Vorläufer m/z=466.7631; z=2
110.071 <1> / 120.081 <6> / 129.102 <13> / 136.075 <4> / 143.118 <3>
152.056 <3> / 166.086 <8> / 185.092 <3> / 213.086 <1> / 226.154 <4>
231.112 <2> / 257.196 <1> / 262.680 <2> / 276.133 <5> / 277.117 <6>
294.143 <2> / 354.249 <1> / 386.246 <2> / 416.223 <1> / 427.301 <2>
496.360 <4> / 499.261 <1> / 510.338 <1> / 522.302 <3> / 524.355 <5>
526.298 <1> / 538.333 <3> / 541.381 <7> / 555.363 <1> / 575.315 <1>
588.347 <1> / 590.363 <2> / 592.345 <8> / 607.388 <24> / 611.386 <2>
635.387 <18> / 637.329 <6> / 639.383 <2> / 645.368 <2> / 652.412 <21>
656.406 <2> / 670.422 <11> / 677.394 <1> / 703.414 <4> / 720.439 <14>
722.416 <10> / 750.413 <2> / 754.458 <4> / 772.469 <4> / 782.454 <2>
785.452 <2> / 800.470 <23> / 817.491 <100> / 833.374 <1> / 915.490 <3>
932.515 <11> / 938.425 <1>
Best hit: DPKKGIQF (0.99)
PTMs: none | Monoisotopic mass: 931.5127 Da | Precursor error: -1.1 ppm | Bond coverage: 6 of 7 | Residues whose order the peaks leave open: K4-G5
Identified fragments:
817.491,y_7
800.470,y_7-NH3
652.412,int PKKGIQ
720.439,y_6
932.515,precursor
166.086,y_1
592.345,y_5
120.081,Imm-F
277.117,y_2-NH3
524.355,int PKKGI
276.133,y_2-H2O
703.414,y_6-NH3
226.154,int PK
185.092,a_2
750.413,b_7-NH3
639.383,b_6
611.386,a_6
294.143,y_2
427.301,int KKGI
354.249,int PKK
575.315,y_5-NH3
257.196,int KK
213.086,b_2
526.298,b_5

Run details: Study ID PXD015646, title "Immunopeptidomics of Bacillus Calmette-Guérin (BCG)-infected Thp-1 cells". Sample details: organism: Homo sapiens infected with Mycobacterium bovis BCG; strain: THP-1; material: macrophage-like cells (PMA-differentiated); treatment: infection with BCG-GFP; extract: HLA class I-bound peptides (W6/32 immunoprecipitation); fraction: pooled even HPLC fractions. There was no protease digestion in this experiment. These spectra were measured on Orbitrap Fusion Lumos.